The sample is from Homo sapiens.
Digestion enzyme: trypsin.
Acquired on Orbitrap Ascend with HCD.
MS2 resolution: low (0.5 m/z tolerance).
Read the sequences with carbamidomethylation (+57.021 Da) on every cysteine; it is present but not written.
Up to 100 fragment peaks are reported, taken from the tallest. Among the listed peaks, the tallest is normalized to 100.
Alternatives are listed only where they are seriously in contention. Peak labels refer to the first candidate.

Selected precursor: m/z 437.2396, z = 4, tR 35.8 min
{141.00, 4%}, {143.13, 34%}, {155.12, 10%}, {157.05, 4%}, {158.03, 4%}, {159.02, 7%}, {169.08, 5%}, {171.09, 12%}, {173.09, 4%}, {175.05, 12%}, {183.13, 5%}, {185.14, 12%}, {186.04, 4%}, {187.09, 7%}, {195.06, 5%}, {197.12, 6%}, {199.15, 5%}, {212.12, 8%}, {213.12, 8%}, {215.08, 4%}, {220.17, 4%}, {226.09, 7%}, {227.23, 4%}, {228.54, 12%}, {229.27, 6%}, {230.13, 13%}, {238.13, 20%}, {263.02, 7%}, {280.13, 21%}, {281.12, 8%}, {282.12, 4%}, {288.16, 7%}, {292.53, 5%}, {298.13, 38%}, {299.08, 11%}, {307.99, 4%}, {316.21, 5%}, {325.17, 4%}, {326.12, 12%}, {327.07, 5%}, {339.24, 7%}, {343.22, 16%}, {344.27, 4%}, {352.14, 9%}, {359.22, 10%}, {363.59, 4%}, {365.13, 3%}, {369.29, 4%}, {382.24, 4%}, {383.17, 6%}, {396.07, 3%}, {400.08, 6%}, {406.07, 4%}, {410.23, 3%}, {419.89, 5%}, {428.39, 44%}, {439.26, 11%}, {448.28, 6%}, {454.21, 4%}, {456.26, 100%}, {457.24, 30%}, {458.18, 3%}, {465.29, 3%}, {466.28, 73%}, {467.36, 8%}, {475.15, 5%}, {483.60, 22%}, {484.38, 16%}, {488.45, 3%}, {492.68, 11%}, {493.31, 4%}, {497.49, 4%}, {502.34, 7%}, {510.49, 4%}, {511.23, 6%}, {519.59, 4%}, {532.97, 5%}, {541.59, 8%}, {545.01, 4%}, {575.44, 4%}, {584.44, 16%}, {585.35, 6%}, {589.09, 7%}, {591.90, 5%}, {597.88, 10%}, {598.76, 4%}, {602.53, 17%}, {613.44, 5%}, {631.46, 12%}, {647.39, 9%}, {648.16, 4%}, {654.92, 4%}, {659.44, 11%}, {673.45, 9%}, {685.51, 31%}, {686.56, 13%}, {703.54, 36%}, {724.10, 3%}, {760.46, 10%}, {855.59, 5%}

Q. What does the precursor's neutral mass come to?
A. Computed: 1744.929 Da. Method: (m/z − 1.00728) × 4.

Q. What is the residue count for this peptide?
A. It has 15 residues.

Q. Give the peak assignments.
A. 466.28 -> y8^2 | 143.13 -> a2 | 171.09 -> b2 | 155.12 -> y1 | 647.39 -> y6-18 | 673.45 -> y11^2 | 226.09 -> y2 | 339.24 -> y3

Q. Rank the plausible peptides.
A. LGETYK[Label:13C(6)15N(2)]DHENIVIAK[Label:13C(6)15N(2)], high

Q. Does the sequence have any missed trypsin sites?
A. None present.

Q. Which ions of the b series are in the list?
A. b2.

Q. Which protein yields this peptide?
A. Protein disulfide-isomerase (P4HB, P07237), residues 410 to 424.